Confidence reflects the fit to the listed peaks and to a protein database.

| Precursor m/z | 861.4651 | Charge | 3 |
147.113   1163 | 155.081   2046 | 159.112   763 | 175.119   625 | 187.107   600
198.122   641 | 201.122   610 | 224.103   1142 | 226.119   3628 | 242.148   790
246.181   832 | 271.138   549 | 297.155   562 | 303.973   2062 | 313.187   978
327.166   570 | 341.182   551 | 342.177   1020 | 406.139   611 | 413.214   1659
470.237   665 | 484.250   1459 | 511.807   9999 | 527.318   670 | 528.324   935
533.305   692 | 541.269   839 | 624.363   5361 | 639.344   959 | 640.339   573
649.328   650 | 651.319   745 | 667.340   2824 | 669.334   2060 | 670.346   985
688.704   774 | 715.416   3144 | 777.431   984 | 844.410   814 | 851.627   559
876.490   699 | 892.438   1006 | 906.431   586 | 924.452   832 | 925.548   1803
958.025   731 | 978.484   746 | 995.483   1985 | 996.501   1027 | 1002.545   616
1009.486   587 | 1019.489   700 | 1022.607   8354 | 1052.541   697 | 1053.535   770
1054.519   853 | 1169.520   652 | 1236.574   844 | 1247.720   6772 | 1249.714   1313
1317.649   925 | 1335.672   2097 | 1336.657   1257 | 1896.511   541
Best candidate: GAAAAAAGQPGTAPSGVPGAPPLPGMAIVK (99%)
Mods: none
Molecular formula: C114H188N32O34S
Error: +1.9 ppm
Bonds covered: 14 of 29
Peak identities: 147.113 [y1], 155.081 [internal PG], 198.122 [internal QP-CO], 226.119 [internal QP], 246.181 [y2], 271.138 [b4], 327.166 [internal PGTA], 341.182 [internal PSGV], 342.177 [b5], 413.214 [b6], 484.250 [b7], 511.807 [y10^2], 533.305 [internal PGAPPL], 541.269 [b8], 624.363 [y13^2], 651.319 [b9-H2O], 669.334 [b9], 715.416 [y7], 924.452 [b12], 925.548 [y9], 995.483 [b13], 1022.607 [y10], 1247.720 [y13], 1317.649 [b17-H2O], 1335.672 [b17]

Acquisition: Source organism: Bos taurus. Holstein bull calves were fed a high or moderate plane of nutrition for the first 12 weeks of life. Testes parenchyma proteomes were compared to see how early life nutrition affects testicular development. Recorded for this sample: material: testes parenchyma. enzyme=trypsin. Instrument: Q Exactive, HCD.